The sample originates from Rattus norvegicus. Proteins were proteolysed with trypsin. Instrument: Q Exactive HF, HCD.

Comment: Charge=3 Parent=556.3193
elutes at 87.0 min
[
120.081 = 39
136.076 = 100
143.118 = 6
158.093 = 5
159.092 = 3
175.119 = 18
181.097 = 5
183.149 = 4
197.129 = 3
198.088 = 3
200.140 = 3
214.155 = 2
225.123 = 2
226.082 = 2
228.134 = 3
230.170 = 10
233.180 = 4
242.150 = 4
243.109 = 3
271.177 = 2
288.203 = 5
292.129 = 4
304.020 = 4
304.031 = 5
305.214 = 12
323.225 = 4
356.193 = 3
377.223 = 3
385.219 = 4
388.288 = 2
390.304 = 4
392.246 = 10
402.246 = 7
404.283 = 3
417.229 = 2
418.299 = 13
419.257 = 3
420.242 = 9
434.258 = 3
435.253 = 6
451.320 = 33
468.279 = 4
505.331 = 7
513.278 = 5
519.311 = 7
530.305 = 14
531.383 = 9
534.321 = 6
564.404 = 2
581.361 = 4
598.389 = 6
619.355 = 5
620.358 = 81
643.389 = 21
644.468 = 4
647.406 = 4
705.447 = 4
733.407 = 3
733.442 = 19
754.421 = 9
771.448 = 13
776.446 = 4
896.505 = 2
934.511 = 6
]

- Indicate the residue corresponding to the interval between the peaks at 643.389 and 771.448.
  The step is 128.059; glutamine (Q) has residue mass 128.059 and matches it.

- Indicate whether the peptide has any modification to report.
  The answer is yes: a TMTpro tag on the N-terminus.

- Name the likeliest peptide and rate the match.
  [+304.2071]-SLDIYQLQNLR (0.99)

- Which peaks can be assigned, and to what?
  [(136.076, "Imm-Y"), (158.093, "y1-NH3"), (175.119, "y1"), (200.140, "int NL-CO"), (214.155, "int QL-CO"), (228.134, "int NL"), (242.150, "int QL"), (243.109, "int QN"), (271.177, "y2-NH3"), (288.203, "y2"), (292.129, "int YQ"), (305.214, "cleaved tag"), (356.193, "int LQN"), (385.219, "y3-NH3"), (392.246, "b1"), (402.246, "y3"), (505.331, "b2"), (513.278, "y4-NH3"), (530.305, "y4"), (620.358, "b3"), (643.389, "y5"), (705.447, "a4"), (733.442, "b4"), (754.421, "y6-NH3"), (771.448, "y6"), (896.505, "b5"), (934.511, "y7")]

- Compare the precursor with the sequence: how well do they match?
  Theoretical m/z = 556.3198, thus error = -0.8 ppm.

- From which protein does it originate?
  Carotenoid-cleaving dioxygenase, mitochondrial (Bco2, A3KN98), residues 333 to 343 (not unique: other genes encoding it, 2).

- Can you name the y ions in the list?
  y1, y2, y3, y4, y5, y6 and y7.

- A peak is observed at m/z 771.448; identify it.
  That peak, m/z 771.448, is y6: the last 6 residues (QLQNLR), charge 1+.